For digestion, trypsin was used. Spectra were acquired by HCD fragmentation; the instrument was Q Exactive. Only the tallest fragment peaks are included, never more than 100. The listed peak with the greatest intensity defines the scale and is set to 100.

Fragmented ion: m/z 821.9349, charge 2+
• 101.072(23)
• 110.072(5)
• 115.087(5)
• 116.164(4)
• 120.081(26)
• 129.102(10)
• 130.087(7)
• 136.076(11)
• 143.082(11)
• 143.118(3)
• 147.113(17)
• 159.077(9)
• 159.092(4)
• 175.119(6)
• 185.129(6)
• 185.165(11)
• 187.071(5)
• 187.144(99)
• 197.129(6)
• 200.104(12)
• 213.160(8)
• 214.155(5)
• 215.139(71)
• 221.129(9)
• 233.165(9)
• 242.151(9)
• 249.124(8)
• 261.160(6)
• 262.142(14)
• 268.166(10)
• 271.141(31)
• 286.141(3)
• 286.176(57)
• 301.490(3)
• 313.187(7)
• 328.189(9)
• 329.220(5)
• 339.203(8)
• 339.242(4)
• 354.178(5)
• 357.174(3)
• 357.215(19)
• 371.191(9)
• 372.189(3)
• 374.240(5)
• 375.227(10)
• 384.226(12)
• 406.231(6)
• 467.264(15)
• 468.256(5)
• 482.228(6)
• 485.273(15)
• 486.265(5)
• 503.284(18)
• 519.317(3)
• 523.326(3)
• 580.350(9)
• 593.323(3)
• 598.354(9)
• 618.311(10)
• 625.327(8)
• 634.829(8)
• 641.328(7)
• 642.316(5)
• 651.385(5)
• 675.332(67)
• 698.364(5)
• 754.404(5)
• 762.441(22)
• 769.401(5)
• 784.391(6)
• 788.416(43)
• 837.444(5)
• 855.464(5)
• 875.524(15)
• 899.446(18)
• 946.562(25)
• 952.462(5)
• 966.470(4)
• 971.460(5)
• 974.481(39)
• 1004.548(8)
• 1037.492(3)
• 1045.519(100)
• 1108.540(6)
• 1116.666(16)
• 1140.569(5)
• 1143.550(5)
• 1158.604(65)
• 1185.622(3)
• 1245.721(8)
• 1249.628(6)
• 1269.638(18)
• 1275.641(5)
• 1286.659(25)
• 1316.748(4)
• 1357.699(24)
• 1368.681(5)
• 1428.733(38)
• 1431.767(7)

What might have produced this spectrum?
TIAAQLAE(cam)IGDQLDK
Assignment confidence: 90%

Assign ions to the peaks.
y1 +K at 147.113; y2 +D at 262.142; y3 +L at 375.227; y4 +Q at 503.284; y5 +D at 618.311; y6 +G at 675.332; y7 +I at 788.416; y8 +E(cam) at 974.481; y9 +A at 1045.519; y10 +L at 1158.604; y11 +Q at 1286.659; y12 +A at 1357.699; y13 +A at 1428.733; b2 +TI at 215.139; b3 +A at 286.176; b4 +A at 357.215; b5 +Q at 485.273; b6 +L at 598.354; b8 +AE(cam) at 855.464; y1-H2O at 129.102; y1-NH3 at 130.087; y11-NH3 at 1269.638; y11-H2O^2+ at 634.829; b2-H2O at 197.129; b3-H2O at 268.166; b4-H2O at 339.203; b5-H2O at 467.264; b6-H2O at 580.350; b7-H2O at 651.385; b8-H2O at 837.444; a2 at 187.144; a4 at 329.220; int(AA-CO) at 115.087; int(AA) at 143.082; int(IA) at 185.129; int(AQ) at 200.104; int(QL-CO) at 214.155; int(QL) at 242.151; int(AAQ) at 271.141; int(IGD) at 286.141; int(AQL) at 313.187; int(LAE(cam)) at 371.191; int(IAAQ) at 384.226; immonium Q at 101.072

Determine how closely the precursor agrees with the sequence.
Expected m/z 821.9360; deviation -1.3 ppm.

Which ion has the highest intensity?
m/z 1045.519 = y9; the last 9 residues (AEIGDQLDK), charge 1+.

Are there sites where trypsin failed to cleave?
None were missed.

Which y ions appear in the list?
y1, y2, y3, y4, y5, y6, y7, y8, y9, y10, y11, y12 and y13.